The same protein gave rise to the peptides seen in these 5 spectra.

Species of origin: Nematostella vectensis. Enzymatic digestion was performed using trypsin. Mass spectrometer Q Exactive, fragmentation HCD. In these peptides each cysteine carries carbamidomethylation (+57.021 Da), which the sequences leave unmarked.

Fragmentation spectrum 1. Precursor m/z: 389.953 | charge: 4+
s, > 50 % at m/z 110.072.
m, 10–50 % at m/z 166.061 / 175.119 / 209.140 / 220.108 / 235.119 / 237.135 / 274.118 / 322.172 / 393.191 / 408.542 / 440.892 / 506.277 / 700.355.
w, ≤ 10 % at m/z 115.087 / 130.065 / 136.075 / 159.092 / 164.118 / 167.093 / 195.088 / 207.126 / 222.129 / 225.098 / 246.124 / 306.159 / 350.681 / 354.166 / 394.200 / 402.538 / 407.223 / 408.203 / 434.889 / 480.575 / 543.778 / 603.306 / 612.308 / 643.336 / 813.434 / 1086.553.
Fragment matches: imm H at 110.072 | imm W at 159.092 | internal GH-CO at 167.093 | y1 at 175.119 | internal GH at 195.088 | internal HP-CO at 207.126 | a2 at 209.140 | internal HS at 225.098 | internal HP at 235.119 | b2 at 237.135 | internal SW-CO at 246.124 | internal SW at 274.118 | y2 at 306.159 | y5 2+ at 322.172 | y6 2+ at 350.681 | y3 at 393.191 | y7 2+ at 407.223 | y10 3+ at 408.542 | y11 3+ at 440.892 | y4 at 506.277 | y9 2+ at 543.778 | y10-H2O 2+ at 603.306 | y10 2+ at 612.308 | y5 at 643.336 | y6 at 700.355 | y7 at 813.434 | y9 at 1086.553
Candidate: VHPHSWLGHISMR
Est. probability: 99%

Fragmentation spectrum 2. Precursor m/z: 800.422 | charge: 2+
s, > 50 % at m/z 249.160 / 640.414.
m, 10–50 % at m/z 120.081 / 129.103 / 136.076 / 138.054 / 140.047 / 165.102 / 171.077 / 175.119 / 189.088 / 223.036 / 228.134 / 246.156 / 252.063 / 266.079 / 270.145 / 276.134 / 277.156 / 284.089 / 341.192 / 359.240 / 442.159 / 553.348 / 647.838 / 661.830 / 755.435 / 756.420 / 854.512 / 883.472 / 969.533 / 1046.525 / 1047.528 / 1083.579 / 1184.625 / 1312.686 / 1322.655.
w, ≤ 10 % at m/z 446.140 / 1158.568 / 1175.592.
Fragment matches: b2-H2O at 171.077 | y1 at 175.119 | b2 at 189.088 | internal VQ at 228.134 | y2 at 246.156 | b3-H2O at 270.145 | y3 at 359.240 | y6 at 640.414 | y12-H2O 2+ at 647.838 | y7 at 755.435 | y8 at 854.512 | y9 at 969.533 | y10 at 1083.579 | y11 at 1184.625 | y12 at 1312.686
Candidate: STVQTNDVDPAIIAR
Est. probability: 99%

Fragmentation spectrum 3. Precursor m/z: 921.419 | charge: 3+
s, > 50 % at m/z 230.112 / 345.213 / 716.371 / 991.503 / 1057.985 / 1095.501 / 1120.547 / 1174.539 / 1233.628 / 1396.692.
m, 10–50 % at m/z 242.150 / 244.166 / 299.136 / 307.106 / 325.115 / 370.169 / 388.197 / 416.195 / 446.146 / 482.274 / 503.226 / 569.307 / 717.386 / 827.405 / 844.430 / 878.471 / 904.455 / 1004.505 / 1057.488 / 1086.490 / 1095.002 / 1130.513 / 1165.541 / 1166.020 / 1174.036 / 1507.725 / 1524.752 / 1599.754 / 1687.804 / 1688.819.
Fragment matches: b3 at 230.112 | y3 at 345.213 | a4 at 388.197 | b4 at 416.195 | y4 at 482.274 | b5 at 503.226 | y5 at 569.307 | y6 at 716.371 | y7-NH3 at 827.405 | y7 at 844.430 | y8 at 991.503 | y17-H2O 2+ at 1057.488 | y17-NH3 2+ at 1057.985 | y18-NH3 2+ at 1086.490 | y18 2+ at 1095.002 | y18 2+ M+1 at 1095.501 | y9 at 1120.547 | y19 2+ at 1130.513 | y20-NH3 2+ at 1165.541 | y20 2+ at 1174.036 | y20 2+ M+1 at 1174.539 | y10 at 1233.628 | y11 at 1396.692 | y12-NH3 at 1507.725 | y12 at 1524.752 | y13 at 1687.804 | y13 M+1 at 1688.819
Candidate: TGAWSAGSNDQYQYLEFQFSHPTK
Est. probability: 99%

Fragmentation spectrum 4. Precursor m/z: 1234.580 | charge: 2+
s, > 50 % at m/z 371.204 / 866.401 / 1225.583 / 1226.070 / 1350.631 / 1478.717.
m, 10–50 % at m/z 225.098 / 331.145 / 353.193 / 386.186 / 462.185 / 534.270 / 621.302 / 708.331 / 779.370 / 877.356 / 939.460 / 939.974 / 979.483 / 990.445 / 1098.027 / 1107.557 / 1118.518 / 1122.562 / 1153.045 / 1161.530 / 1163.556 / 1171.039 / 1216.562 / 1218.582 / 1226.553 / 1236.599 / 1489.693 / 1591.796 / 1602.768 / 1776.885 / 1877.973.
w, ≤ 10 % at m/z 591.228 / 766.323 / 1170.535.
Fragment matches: internal HS at 225.098 | b4 at 331.145 | y3-H2O at 353.193 | y3 at 371.204 | b5 at 462.185 | y4 at 534.270 | b6 at 591.228 | y5 at 621.302 | y6 at 708.331 | y7 at 779.370 | y8 at 866.401 | b9 at 877.356 | y17 2+ at 939.460 | y9 at 979.483 | b10 at 990.445 | y20 2+ at 1098.027 | y10 at 1107.557 | b11 at 1118.518 | b22 2+ at 1161.530 | y21 2+ at 1163.556 | y11-NH3 at 1218.582 | precursor-H2O 2+ at 1225.583 | precursor-NH3 2+ at 1226.070 | y12 at 1350.631 | y13 at 1478.717 | b14 at 1489.693 | y14 at 1591.796 | b15 at 1602.768 | y16 at 1776.885
Candidate: AAMGMETGQIKDQQISASSYHSK
Est. probability: 99%

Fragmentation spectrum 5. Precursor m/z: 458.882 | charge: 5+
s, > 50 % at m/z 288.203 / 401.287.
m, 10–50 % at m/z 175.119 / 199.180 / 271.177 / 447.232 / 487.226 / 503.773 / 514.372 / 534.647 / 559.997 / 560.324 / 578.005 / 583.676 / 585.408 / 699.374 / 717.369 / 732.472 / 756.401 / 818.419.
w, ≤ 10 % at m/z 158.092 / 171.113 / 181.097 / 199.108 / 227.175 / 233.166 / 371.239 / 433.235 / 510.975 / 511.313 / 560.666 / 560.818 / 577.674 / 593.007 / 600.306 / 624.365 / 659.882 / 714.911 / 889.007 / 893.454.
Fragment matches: y1-NH3 at 158.092 | internal PT-CO at 171.113 | y1 at 175.119 | internal PT-H2O at 181.097 | internal PT at 199.108 | internal IL-CO at 199.180 | internal IL at 227.175 | y2-NH3 at 271.177 | y2 at 288.203 | y3 at 401.287 | b8 2+ at 447.232 | b4 at 487.226 | b9 2+ at 503.773 | y4 at 514.372 | b10 2+ at 560.324 | y5 at 585.408 | b16 3+ at 593.007 | b5 at 600.306 | b11 2+ at 624.365 | b6 at 699.374 | b13-NH3 2+ at 714.911 | y6 at 732.472 | b7 at 756.401 | b16 2+ at 889.007 | b8 at 893.454
Candidate: DRNTIVGHILKPTIFALLLR
Est. probability: 99%

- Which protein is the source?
  Uncharacterized protein (NEMVEDRAFT_v1g247592, A7SV43).

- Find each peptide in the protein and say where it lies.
  AAMGMETGQIKDQQISASSYHSK (31-53), STVQTNDVDPAIIAR (132-146), DRNTIVGHILKPTIFALLLR (762-781), VHPHSWLGHISMR (782-794), TGAWSAGSNDQYQYLEFQFSHPTK (849-872).

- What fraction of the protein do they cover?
  7%, that is 95 of 1323 residues.